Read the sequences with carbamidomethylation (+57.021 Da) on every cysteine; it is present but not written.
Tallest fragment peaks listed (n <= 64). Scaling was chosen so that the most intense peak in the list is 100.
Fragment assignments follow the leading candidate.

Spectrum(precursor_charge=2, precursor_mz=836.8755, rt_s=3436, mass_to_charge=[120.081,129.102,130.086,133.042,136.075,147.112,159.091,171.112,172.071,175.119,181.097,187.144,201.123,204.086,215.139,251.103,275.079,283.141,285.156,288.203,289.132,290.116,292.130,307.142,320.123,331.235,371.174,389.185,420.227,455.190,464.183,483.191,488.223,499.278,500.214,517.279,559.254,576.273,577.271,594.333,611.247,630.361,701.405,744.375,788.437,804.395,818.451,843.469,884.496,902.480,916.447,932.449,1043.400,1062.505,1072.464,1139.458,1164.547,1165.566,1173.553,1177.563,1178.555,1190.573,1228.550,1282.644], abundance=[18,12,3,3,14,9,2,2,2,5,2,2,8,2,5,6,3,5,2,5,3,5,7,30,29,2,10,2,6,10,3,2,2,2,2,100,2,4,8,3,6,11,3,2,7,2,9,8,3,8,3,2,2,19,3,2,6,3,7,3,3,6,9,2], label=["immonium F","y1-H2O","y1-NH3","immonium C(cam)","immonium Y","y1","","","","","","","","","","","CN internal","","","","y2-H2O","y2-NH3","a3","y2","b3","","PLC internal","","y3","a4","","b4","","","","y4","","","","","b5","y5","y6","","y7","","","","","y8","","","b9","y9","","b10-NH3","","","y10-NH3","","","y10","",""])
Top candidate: FGDYQCNSALPLCK
Conf.: 0.99
Formula: C72H109N19O23S2; Intensity explained: 71%; Cleavages seen: 11 of 13; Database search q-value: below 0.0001; Order not fixed by the main ion series: F1-D3

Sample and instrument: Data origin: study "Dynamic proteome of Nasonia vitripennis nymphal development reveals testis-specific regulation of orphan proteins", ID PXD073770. The sample under study is from Nasonia vitripennis. The proteins had been digested by trypsin. Mass spectrometer used: Q Exactive HF.